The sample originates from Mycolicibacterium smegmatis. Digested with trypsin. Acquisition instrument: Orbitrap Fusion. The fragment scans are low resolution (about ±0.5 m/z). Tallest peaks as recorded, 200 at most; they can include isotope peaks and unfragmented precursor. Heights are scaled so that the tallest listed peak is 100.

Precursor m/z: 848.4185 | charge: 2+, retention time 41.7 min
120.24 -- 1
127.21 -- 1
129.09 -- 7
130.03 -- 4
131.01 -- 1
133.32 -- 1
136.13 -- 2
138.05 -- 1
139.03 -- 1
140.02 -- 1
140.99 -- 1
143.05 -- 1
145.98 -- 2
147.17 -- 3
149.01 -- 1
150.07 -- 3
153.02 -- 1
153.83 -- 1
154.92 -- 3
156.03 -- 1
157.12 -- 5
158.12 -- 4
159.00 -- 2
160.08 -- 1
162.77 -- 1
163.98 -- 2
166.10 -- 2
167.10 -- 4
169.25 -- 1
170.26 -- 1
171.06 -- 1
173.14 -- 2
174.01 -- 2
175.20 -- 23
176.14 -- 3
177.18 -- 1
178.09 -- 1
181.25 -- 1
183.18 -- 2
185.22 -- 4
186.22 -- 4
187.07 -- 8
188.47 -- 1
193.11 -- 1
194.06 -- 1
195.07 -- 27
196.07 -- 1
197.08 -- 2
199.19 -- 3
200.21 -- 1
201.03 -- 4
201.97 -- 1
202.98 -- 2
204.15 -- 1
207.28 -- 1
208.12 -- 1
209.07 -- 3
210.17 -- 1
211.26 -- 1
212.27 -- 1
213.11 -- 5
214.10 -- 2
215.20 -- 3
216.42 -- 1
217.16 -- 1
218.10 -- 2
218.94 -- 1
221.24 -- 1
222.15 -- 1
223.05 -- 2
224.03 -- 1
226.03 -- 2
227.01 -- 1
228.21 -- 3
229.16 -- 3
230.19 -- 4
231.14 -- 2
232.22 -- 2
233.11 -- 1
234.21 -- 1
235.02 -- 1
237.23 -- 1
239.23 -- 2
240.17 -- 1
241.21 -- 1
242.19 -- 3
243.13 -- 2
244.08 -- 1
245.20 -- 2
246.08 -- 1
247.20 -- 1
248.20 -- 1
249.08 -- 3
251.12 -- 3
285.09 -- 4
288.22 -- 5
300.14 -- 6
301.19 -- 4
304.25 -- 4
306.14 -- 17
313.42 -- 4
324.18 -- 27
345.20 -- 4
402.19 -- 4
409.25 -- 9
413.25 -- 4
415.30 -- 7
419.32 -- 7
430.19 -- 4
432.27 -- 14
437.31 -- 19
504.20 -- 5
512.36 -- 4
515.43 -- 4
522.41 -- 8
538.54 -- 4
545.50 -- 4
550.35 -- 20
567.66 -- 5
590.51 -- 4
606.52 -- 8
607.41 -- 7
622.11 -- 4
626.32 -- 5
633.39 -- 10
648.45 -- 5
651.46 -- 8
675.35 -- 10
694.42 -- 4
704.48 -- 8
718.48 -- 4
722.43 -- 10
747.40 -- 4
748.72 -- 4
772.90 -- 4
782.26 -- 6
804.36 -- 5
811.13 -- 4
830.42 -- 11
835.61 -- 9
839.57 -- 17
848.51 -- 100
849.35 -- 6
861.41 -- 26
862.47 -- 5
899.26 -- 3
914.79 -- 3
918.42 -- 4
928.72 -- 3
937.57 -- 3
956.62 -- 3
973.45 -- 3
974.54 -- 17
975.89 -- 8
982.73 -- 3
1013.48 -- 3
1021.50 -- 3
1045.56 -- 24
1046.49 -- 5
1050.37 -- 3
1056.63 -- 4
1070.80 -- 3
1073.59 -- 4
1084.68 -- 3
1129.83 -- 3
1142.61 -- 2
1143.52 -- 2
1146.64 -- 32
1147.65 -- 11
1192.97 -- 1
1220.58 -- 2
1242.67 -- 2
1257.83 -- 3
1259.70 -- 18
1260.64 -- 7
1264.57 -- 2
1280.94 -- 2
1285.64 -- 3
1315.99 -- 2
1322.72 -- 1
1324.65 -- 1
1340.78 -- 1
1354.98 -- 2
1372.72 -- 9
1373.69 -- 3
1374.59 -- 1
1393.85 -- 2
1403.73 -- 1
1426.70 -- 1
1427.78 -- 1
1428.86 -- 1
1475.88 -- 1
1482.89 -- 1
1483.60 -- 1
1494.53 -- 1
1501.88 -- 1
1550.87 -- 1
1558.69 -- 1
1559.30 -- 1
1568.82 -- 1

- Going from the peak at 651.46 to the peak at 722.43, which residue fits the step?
  Observed difference: 70.97. Matching residue: alanine (A). Residue mass: 71.04.

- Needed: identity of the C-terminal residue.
  Arginine, i.e. R.

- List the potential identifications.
  HGELLTAIGEQDQER
Assignment confidence: near certain
Not ruled out: none in contention

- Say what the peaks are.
  1146.64 (y10); 195.07 (b2); 324.18 (b3); 861.41 (y7); 1045.56 (y9); 175.20 (y1); 550.35 (b5); 437.31 (b4); 1259.70 (y11); 306.14 (b3-H2O); 974.54 (y8); 839.57 (p-H2O^2+); 432.27 (y3); 1147.65 (y10 iso1); 633.39 (b6-H2O); 675.35 (y5); 722.43 (b7); 1372.72 (y12); 835.61 (b8); 409.25 (a4); 651.46 (b6); 704.48 (b7-H2O); 522.41 (a5); 419.32 (b4-H2O); 1260.64 (y11 iso1); 1046.49 (y9 iso1); 862.47 (y7 iso1); 157.12 (y1-H2O); 804.36 (y6); 167.10 (a2); 304.25 (y2); 694.42 (a7); 1373.69 (y12 iso1); 1021.50 (b10); 1242.67 (y11-NH3)